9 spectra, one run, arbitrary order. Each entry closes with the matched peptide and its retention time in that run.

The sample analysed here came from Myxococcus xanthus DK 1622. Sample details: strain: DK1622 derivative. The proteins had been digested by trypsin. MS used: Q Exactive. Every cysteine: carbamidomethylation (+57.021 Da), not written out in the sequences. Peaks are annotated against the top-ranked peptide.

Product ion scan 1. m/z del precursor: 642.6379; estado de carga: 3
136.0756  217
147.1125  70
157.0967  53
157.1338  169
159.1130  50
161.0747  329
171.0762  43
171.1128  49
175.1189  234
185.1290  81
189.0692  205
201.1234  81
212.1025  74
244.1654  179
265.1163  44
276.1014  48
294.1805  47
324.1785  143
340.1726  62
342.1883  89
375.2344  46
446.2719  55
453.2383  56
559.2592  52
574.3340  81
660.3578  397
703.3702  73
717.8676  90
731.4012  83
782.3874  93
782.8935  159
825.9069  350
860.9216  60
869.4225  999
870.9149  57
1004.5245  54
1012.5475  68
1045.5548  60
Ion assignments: y1 +R at 175.1189 | y3 +TV at 375.2344 | y4 +A at 446.2719 | y5 +Q at 574.3340 | y6 +E at 703.3702 | y11^2+ at 660.3578 | y12^2+ +D at 717.8676 | y13^2+ +E at 782.3874 | y14^2+ +S at 825.9069 | y15^2+ +S at 869.4225 | b2 +GM at 189.0692 | b3 +S at 276.1014 | a2 at 161.0747 | int. TV at 201.1234 | y13^2+ isotope at 782.8935
Ranking:
* GMSSEDARFELEQATVR - 99%
tR = 31.9 min

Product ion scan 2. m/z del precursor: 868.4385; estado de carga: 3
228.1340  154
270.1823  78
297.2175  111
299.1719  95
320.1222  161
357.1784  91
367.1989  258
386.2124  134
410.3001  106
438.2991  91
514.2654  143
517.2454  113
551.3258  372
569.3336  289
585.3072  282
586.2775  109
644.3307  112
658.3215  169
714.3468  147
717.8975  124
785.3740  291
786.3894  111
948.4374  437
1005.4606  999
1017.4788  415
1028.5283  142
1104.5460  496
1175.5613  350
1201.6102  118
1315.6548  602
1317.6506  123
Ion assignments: y3 +GYK at 367.1989 | y4 +F at 514.2654 | y5 +A at 585.3072 | y6 +E at 714.3468 | y7 +A at 785.3740 | y8 +Y at 948.4374 | y9 +G at 1005.4606 | y10 +V at 1104.5460 | y11 +A at 1175.5613 | b9 at 1017.4788 | b11 +IA at 1201.6102 | b13 +GG at 1315.6548 | b13^2+ at 658.3215 | int. GGL at 228.1340 | int. IAGG at 299.1719 | int. FGD at 320.1222 | int. GDIA at 357.1784
Ranking:
* VHLGYQFGDIAGGLAVGYAEAFGYK - 99%
tR = 67.0 min

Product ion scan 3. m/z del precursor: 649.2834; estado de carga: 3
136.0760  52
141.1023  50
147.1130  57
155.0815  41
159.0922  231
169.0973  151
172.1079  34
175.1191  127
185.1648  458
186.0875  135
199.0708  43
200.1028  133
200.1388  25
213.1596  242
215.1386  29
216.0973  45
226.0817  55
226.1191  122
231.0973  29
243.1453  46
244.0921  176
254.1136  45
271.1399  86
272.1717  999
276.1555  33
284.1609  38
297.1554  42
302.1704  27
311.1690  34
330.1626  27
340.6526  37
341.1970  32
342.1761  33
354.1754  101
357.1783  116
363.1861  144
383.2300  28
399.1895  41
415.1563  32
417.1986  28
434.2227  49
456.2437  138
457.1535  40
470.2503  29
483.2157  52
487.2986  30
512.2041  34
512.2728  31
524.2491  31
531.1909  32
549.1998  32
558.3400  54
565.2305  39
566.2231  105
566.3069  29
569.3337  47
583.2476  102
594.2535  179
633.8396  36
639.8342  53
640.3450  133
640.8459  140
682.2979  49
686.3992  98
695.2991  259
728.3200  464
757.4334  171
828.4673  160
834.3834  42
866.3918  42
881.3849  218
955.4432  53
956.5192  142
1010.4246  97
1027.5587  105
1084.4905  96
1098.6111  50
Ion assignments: y1 +K at 147.1130 | y2 +E at 276.1555 | y3 +S at 363.1861 | y4 +A at 434.2227 | y5 +C at 594.2535 | y6 +T at 695.2991 | y7 +W at 881.3849 | y8 +E at 1010.4246 | y12^2+ at 682.2979 | b2 +NE at 244.0921 | b4 +NG at 415.1563 | b5 +P at 512.2041 | b6 +A at 583.2476 | y4-NH3 at 417.1986 | b2-H2O at 226.0817 | b6-H2O at 565.2305 | b6-NH3 at 566.2231 | a2 at 216.0973 | int. GPA at 226.1191 | int. APAG at 297.1554 | int. PAGQ at 354.1754 | int. PAGQE at 483.2157 | Imm-W at 159.0922
Ranking:
* NENGPAPAGQEWTCASEK - 99%
Another precursor seems to contribute: QAAAQAAQAAAGLR/2 at m/z 649.35, with y1 at 175.1191 | b2 at 200.1028 | b3 at 271.1399 | b4 at 342.1761 | y5 at 487.2986 | y8 at 757.4334 | y9 at 828.4673 | y10 at 956.5192 | y11 at 1027.5587
tR = 20.7 min

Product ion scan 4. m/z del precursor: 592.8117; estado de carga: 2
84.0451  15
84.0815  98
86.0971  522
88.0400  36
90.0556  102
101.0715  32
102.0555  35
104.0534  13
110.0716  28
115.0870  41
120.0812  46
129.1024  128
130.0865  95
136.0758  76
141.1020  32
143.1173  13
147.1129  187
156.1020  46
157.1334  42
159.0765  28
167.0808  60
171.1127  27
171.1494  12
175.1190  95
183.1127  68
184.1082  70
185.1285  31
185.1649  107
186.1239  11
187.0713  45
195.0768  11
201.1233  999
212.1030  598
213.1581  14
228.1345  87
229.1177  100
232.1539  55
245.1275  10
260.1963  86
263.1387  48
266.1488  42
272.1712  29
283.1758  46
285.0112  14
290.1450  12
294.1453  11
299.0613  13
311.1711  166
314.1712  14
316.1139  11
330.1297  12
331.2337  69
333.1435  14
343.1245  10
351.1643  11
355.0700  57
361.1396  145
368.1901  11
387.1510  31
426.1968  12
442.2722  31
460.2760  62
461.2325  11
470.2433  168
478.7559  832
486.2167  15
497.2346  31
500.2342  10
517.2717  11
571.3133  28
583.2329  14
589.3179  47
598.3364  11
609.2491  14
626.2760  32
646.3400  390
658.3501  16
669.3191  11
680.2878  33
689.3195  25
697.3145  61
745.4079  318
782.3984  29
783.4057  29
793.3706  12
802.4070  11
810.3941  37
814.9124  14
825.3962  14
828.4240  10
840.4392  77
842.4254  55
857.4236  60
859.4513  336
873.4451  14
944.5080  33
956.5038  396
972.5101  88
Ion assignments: y1 +K at 147.1129 | y2 +L at 260.1963 | y3 +A at 331.2337 | y4 +E at 460.2760 | y5 +E at 589.3179 | y6 +G at 646.3400 | y7 +V at 745.4079 | y8 +N at 859.4513 | y9 +P at 956.5038 | y9^2+ at 478.7559 | b2 +DI at 229.1177 | y1-H2O at 129.1024 | y1-NH3 at 130.0865 | y5-H2O at 571.3133 | y8-NH3 at 842.4254 | y9-NH3^2+ at 470.2433 | a1 at 88.0400 | a2 at 201.1233 | int. AL-CO at 157.1334 | int. GE-CO at 159.0765 | int. PN-CO at 184.1082 | int. AL at 185.1285 | int. GE at 187.0713 | int. PN at 212.1030 | int. PNV at 311.1711 | int. EAL at 314.1712 | int. GEE at 316.1139 | int. EEA at 330.1297 | int. PNVG at 368.1901 | int. GEEA at 387.1510 | int. PNVGE at 497.2346 | int. PNVGEE at 626.2760 | Imm-E-H2O at 84.0451 | Imm-K-NH3 at 84.0815 | Imm-L/I at 86.0971 | Imm-E at 102.0555
Ranking:
* DIPNVGEEALK - 99%
tR = 32.4 min

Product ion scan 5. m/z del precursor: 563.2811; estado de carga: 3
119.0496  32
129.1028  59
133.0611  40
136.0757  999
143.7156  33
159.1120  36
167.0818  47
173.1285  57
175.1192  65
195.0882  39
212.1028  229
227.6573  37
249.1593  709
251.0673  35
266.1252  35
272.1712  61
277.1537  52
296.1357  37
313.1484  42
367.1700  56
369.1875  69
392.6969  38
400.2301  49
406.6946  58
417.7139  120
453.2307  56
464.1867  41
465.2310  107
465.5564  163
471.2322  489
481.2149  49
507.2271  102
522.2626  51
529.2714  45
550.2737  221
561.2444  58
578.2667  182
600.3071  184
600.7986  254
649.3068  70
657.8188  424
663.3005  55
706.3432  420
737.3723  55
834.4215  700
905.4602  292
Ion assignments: y1 +R at 175.1192 | y2 +P at 272.1712 | y3 +Q at 400.2301 | y4 +E at 529.2714 | y5 +A at 600.3071 | y6 +H at 737.3723 | y6^2+ at 369.1875 | y7 +P at 834.4215 | y7^2+ at 417.7139 | y8 +A at 905.4602 | y8^2+ at 453.2307 | y10^2+ +GH at 550.2737 | y11^2+ +T at 600.7986 | y12^2+ +N at 657.8188 | y13^2+ +P at 706.3432 | y13^3+ at 471.2322 | b2 +LY at 277.1537 | y12-NH3^2+ at 649.3068 | a2 at 249.1593 | int. GH at 195.0882 | int. PN at 212.1028 | int. GHA at 266.1252 | int. TGH at 296.1357 | int. PNT at 313.1484 | int. TGHA at 367.1700 | int. PNTGH at 507.2271 | int. PNTGHA at 578.2667 | Imm-Y at 136.0757
Ranking:
* LYPNTGHAPHAEQPR - 99%
tR = 9.0 min

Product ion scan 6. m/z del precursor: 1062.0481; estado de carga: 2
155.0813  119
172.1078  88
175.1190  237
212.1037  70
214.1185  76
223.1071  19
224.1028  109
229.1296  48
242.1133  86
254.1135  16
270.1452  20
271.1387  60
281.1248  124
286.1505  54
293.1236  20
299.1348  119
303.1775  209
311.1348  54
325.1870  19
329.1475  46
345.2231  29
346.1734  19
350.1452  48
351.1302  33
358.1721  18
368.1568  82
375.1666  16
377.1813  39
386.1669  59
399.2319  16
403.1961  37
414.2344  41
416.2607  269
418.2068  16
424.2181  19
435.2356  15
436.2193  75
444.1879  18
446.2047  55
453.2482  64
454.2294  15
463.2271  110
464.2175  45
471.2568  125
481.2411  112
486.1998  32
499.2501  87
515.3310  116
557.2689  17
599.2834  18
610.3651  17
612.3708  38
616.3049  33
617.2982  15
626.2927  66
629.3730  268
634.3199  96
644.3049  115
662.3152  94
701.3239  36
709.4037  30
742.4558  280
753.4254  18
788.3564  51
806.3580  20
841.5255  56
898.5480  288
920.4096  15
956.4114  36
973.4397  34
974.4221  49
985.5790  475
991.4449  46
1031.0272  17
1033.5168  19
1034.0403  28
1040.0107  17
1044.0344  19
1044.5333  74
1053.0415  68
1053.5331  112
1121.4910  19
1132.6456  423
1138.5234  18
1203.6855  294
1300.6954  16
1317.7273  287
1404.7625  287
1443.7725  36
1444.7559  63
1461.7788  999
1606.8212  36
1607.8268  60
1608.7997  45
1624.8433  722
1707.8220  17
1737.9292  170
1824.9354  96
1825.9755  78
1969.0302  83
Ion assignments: y1 +R at 175.1190 | y2 +Q at 303.1775 | y3 +I at 416.2607 | y4 +V at 515.3310 | y5 +N at 629.3730 | y6 +I at 742.4558 | y7 +V at 841.5255 | y8 +G at 898.5480 | y9 +S at 985.5790 | y10 +F at 1132.6456 | y11 +A at 1203.6855 | y12 +N at 1317.7273 | y13 +S at 1404.7625 | y14 +G at 1461.7788 | y15 +Y at 1624.8433 | y16 +L at 1737.9292 | y19 +GSS at 1969.0302 | b2 +GP at 155.0813 | b3 +G at 212.1037 | b4 +S at 299.1348 | b5 +S at 386.1669 | b6 +L at 499.2501 | b7 +Y at 662.3152 | b10 +GSN at 920.4096 | b11 +A at 991.4449 | b12 +F at 1138.5234 | b18 at 1707.8220 | y2-NH3 at 286.1505 | y3-NH3 at 399.2319 | y12-NH3 at 1300.6954 | y14-H2O at 1443.7725 | y14-NH3 at 1444.7559 | y15-H2O at 1606.8212 | y15-NH3 at 1607.8268 | b4-H2O at 281.1248 | b5-H2O at 368.1568 | b6-H2O at 481.2411 | b7-H2O at 644.3049 | b8-H2O at 701.3239 | b9-H2O at 788.3564 | b11-H2O at 973.4397 | b11-NH3 at 974.4221 | b12-NH3 at 1121.4910 | a4 at 271.1387 | a5 at 358.1721 | a6 at 471.2568 | a7 at 634.3199 | parent-H2O^2+ at 1053.0415 | parent-NH3^2+ at 1053.5331 | int. NV at 214.1185 | int. PGS-H2O at 224.1028 | int. PGS at 242.1133 | int. PGSS at 329.1475
Ranking:
* GPGSSLYGSNAFSGVINVIQR - 99%
tR = 58.3 min

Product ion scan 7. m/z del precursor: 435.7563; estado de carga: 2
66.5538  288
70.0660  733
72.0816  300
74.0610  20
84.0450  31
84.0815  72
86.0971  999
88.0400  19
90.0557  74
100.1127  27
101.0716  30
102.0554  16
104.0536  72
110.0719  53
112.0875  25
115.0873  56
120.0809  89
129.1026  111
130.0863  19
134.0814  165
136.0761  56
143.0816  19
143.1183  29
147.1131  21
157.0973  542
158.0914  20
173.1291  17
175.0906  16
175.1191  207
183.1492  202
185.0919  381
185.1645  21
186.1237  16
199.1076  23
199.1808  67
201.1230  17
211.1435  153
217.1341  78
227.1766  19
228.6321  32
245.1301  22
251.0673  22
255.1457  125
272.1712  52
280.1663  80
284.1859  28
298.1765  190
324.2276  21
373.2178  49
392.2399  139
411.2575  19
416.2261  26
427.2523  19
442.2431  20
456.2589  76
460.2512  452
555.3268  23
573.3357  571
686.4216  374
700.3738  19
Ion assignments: y1 +R at 175.1191 | y2 +P at 272.1712 | y3 +T at 373.2178 | y4 +S at 460.2512 | y5 +L at 573.3357 | y6 +L at 686.4216 | y7^2+ +P at 392.2399 | b2 +SP at 185.0919 | b3 +L at 298.1765 | b4 +L at 411.2575 | y1-NH3 at 158.0914 | y2-NH3 at 255.1457 | y4-H2O at 442.2431 | y5-H2O at 555.3268 | b3-H2O at 280.1663 | a2 at 157.0973 | int. LS-CO at 173.1291 | int. PL-CO at 183.1492 | int. TP at 199.1076 | int. LL-CO at 199.1808 | int. LS at 201.1230 | int. PL at 211.1435 | int. LL at 227.1766 | int. PLL at 324.2276 | Imm-P at 70.0660 | Imm-T at 74.0610 | Imm-L/I at 86.0971 | Imm-R-NH3 at 112.0875
Ranking:
* SPLLSTPR - 99%
tR = 21.7 min

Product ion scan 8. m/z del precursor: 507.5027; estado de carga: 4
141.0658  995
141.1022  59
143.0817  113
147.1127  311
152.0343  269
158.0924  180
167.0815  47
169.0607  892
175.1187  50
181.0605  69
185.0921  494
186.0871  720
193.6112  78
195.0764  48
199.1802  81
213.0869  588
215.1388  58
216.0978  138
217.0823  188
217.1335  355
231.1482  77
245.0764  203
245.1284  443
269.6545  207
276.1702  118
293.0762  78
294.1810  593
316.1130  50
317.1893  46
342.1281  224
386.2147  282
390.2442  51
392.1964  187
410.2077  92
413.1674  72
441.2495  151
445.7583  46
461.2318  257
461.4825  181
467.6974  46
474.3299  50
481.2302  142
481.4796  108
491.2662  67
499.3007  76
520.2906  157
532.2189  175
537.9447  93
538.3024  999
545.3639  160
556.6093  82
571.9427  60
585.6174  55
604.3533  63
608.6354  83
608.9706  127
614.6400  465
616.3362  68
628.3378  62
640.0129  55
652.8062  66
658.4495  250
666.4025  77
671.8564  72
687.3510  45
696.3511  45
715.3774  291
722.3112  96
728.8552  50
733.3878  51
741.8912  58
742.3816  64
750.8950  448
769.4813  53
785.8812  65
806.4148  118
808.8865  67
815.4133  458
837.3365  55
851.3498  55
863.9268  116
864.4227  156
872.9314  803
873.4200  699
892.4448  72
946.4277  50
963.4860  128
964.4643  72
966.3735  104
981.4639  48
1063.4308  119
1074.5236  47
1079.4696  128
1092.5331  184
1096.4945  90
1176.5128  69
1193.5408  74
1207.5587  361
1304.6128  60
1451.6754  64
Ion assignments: y1 +K at 147.1127 | y2 +F at 294.1810 | y3 +F at 441.2495 | y4 +P at 538.3024 | y4^2+ at 269.6545 | y5 +K at 666.4025 | y6^2+ +L at 390.2442 | y10^2+ at 671.8564 | y11^2+ +S at 715.3774 | y12^2+ +A at 750.8950 | y13^2+ +E at 815.4133 | y14^2+ +D at 872.9314 | y15^3+ +P at 614.6400 | y15^4+ at 461.2318 | b2 +AN at 186.0871 | y2-H2O at 276.1702 | y4-H2O at 520.2906 | y7-H2O^2+ at 445.7583 | y12-H2O^2+ at 741.8912 | y12-NH3^2+ at 742.3816 | y13-H2O^2+ at 806.4148 | y14-H2O^2+ at 863.9268 | y14-NH3^2+ at 864.4227 | b2-NH3 at 169.0607 | a2 at 158.0924 | int. DEA at 316.1130 | int. PDE at 342.1281 | int. PFF at 392.1964 | int. PDEA at 413.1674 | y15^4+ isotope at 461.4825
Ranking:
* ANPDEASYRDELKPFFK - 99%
tR = 36.9 min

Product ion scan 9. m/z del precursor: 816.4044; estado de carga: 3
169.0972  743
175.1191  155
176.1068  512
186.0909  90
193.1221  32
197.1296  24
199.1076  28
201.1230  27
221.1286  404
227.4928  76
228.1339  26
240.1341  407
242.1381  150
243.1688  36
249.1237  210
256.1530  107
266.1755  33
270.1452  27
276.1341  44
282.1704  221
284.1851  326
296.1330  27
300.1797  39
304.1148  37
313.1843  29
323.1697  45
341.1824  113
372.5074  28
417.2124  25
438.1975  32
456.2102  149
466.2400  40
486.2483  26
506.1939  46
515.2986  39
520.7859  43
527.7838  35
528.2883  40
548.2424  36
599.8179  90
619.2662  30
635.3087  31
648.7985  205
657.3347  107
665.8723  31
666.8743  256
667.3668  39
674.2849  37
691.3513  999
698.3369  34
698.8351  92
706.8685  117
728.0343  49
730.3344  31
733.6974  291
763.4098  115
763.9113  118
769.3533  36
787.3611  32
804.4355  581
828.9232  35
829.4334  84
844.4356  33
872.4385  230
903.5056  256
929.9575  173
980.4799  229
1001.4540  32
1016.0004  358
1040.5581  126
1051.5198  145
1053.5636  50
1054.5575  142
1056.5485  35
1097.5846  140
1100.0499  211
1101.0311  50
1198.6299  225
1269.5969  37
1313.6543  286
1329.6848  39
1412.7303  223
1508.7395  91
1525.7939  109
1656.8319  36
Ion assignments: y1 +R at 175.1191 | y4 +GAY at 466.2400 | y6 +PQ at 691.3513 | y7 +L at 804.4355 | y8 +V at 903.5056 | y9 +H at 1040.5581 | y9^2+ at 520.7859 | y10 +G at 1097.5846 | y11 +T at 1198.6299 | y11^2+ at 599.8179 | y12 +D at 1313.6543 | y12^2+ at 657.3347 | y13 +V at 1412.7303 | y13^2+ at 706.8685 | y14 +L at 1525.7939 | y14^2+ at 763.4098 | y15 +M at 1656.8319 | y15^2+ at 828.9232 | y16^2+ +S at 872.4385 | y17^2+ +D at 929.9575 | y18^2+ +T at 980.4799 | y19^2+ +A at 1016.0004 | y20^2+ +A at 1051.5198 | y21^2+ +P at 1100.0499 | y21^3+ at 733.6974 | b2 +FT at 249.1237 | b4 +PA at 417.2124 | a2 at 221.1286 | int. PA at 169.0972 | int. TP at 199.1076 | int. PAA at 240.1341 | int. TPA at 270.1452 | int. TGH at 296.1330 | int. TDS at 304.1148 | int. TPAA at 341.1824 | int. PAATD at 456.2102 | y14^2+ isotope at 763.9113
Ranking:
* FTPAATDSMLVDTGHVLPQGAYR - 99%
tR = 45.7 min